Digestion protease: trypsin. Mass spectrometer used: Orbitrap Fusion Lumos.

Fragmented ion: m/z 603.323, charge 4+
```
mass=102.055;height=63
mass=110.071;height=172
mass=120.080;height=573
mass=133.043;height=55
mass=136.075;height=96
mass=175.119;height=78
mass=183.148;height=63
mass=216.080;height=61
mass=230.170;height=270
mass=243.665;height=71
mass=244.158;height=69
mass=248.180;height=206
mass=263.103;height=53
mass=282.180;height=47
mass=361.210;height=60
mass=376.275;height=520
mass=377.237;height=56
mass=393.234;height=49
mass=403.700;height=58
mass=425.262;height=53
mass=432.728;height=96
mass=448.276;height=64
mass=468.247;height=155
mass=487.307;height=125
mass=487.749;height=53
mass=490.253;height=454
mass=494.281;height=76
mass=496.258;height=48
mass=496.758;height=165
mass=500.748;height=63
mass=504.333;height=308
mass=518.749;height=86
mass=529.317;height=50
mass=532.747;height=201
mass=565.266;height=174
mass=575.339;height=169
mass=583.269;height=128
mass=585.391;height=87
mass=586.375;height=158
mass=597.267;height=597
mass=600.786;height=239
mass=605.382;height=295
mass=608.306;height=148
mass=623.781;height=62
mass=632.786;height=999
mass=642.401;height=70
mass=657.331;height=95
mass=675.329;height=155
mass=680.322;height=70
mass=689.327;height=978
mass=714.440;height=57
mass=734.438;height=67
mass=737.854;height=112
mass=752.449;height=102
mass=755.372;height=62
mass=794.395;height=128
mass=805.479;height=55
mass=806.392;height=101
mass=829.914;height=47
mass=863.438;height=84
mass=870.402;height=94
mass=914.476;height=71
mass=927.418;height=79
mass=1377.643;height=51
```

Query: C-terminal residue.
Lysine, written K.

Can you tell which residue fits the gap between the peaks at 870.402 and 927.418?
The spacing comes out at 57.016. That corresponds to glycine (G), residue mass 57.021.

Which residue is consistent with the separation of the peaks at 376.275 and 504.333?
That is a gap of 128.058, so it matches glutamine (Q) (residue mass 128.059).

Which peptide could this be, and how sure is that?
(tmt)-FSC(cam)M(ox)VGHEALPLAFTQK(tmt)
Estimated confidence: almost certain, 99%

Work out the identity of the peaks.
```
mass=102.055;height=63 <imm E>
mass=110.071;height=172 <imm H>
mass=120.080;height=573 <imm F>
mass=133.043;height=55 <imm C(cam)>
mass=136.075;height=96 <unknown>
mass=175.119;height=78 <unknown>
mass=183.148;height=63 <unknown>
mass=216.080;height=61 <unknown>
mass=230.170;height=270 <cleaved tag>
mass=243.665;height=71 <unknown>
mass=244.158;height=69 <y2-NH3++>
mass=248.180;height=206 <unknown>
mass=263.103;height=53 <unknown>
mass=282.180;height=47 <internal ALP>
mass=361.210;height=60 <unknown>
mass=376.275;height=520 <y1+>
mass=377.237;height=56 <b1+>
mass=393.234;height=49 <unknown>
mass=403.700;height=58 <unknown>
mass=425.262;height=53 <unknown>
mass=432.728;height=96 <unknown>
mass=448.276;height=64 <unknown>
mass=468.247;height=155 <unknown>
mass=487.307;height=125 <y2-NH3+>
mass=487.749;height=53 <unknown>
mass=490.253;height=454 <unknown>
mass=494.281;height=76 <unknown>
mass=496.258;height=48 <unknown>
mass=496.758;height=165 <unknown>
mass=500.748;height=63 <unknown>
mass=504.333;height=308 <y2+>
mass=518.749;height=86 <unknown>
mass=529.317;height=50 <unknown>
mass=532.747;height=201 <b7++>
mass=565.266;height=174 <unknown>
mass=575.339;height=169 <unknown>
mass=583.269;height=128 <unknown>
mass=585.391;height=87 <unknown>
mass=586.375;height=158 <unknown>
mass=597.267;height=597 <b8++>
mass=600.786;height=239 <unknown>
mass=605.382;height=295 <y3+>
mass=608.306;height=148 <unknown>
mass=623.781;height=62 <b9-H2O++>
mass=632.786;height=999 <b9++>
mass=642.401;height=70 <unknown>
mass=657.331;height=95 <unknown>
mass=675.329;height=155 <unknown>
mass=680.322;height=70 <b10-H2O++>
mass=689.327;height=978 <b10++>
mass=714.440;height=57 <unknown>
mass=734.438;height=67 <y4-H2O+>
mass=737.854;height=112 <b11++>
mass=752.449;height=102 <y4+>
mass=755.372;height=62 <unknown>
mass=794.395;height=128 <b12++>
mass=805.479;height=55 <y5-H2O+>
mass=806.392;height=101 <unknown>
mass=829.914;height=47 <b13++>
mass=863.438;height=84 <unknown>
mass=870.402;height=94 <b5+>
mass=914.476;height=71 <unknown>
mass=927.418;height=79 <b6+>
mass=1377.643;height=51 <b10+>
```